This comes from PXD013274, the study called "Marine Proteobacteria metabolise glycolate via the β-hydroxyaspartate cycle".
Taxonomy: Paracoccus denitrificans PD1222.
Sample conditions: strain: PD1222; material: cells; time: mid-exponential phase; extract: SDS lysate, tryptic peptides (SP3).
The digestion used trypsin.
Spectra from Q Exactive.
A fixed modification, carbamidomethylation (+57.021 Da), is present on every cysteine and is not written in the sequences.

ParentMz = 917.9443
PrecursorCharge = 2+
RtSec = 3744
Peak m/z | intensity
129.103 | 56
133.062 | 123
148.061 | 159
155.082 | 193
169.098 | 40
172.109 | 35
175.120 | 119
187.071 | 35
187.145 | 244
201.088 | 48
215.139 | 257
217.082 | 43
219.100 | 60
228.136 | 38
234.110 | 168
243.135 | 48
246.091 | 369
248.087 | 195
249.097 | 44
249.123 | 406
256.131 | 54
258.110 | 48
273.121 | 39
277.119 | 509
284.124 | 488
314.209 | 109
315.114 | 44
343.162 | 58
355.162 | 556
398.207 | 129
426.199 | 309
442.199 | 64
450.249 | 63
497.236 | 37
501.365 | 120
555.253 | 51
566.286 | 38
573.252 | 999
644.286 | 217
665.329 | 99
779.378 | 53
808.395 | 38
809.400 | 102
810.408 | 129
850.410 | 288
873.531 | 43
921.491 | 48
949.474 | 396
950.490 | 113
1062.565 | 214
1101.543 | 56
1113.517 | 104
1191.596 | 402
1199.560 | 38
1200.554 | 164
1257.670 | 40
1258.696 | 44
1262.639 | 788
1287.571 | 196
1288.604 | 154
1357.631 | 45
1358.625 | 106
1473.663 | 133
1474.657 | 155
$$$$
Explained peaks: 573.252 = y6, 1262.639 = b13, 355.162 = int. EAPG, 284.124 = int. PGE, 1191.596 = b12, 949.474 = b10, 426.199 = int. PGEAA, 850.410 = b9, 644.286 = y7, 1062.565 = b11, 148.061 = y1, 665.329 = b6, 219.100 = y2, 779.378 = b8, 201.088 = y2-18, 258.110 = int. GEA, 228.136 = int. GAV
Candidate sequences:
1. IALDHDGGAVLEAPGEAAE (prob. 0.99)
Modifications: none | Precursor mass error: -0.2 ppm | Explained intensity: 49% | Backbone bonds with an ion: 9 of 18 | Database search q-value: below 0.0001 | Protein's organism: Paracoccus denitrificans | Observed mass: 1833.874 Da | Stretches of unproven order: I1-D6, P14-A17